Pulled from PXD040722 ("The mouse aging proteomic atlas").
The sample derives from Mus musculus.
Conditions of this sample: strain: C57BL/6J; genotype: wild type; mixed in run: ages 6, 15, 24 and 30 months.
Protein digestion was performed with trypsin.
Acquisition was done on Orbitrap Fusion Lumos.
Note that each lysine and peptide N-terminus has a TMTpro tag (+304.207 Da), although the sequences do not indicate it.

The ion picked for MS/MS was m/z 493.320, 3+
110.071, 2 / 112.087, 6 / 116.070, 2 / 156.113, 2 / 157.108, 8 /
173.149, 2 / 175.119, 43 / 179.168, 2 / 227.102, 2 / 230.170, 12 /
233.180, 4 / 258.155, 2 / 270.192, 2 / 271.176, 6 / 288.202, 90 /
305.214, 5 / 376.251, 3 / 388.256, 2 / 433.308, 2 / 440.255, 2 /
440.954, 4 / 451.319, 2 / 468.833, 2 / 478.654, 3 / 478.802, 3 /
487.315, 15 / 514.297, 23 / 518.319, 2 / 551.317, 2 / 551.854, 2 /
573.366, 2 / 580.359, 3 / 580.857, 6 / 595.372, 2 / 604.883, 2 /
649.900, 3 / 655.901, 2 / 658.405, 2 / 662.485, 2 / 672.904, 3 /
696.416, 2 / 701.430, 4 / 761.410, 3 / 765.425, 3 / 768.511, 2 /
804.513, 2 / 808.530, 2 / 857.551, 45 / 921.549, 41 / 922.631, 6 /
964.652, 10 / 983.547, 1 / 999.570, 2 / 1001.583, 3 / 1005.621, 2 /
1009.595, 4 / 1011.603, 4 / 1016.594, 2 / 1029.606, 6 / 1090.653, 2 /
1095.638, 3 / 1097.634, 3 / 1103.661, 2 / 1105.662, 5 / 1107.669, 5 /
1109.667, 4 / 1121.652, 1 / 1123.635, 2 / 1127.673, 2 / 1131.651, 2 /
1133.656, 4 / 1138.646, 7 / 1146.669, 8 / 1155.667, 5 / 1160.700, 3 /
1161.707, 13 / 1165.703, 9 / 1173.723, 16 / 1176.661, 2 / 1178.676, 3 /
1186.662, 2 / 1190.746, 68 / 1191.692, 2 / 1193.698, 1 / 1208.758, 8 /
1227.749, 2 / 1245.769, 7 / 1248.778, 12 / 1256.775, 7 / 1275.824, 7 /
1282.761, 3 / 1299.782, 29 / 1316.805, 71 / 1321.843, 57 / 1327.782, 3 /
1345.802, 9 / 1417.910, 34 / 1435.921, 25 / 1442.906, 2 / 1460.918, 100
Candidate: AKRPELR
Match confidence: 70%
Alternatives: none found
Observed mass: 1476.938 Da
Peak labels: y1 at 175.119, y2 at 288.202, y4 at 514.297, y6^2 at 551.854, b1 at 376.251, b3 at 964.652, b5 at 1190.746, y1-H2O at 157.108, y2-H2O at 270.192, y2-NH3 at 271.176, b5-NH3 at 1173.723, prec-H2O^3 at 487.315, Imm-R-NH3 at 112.087, intact tag at 305.214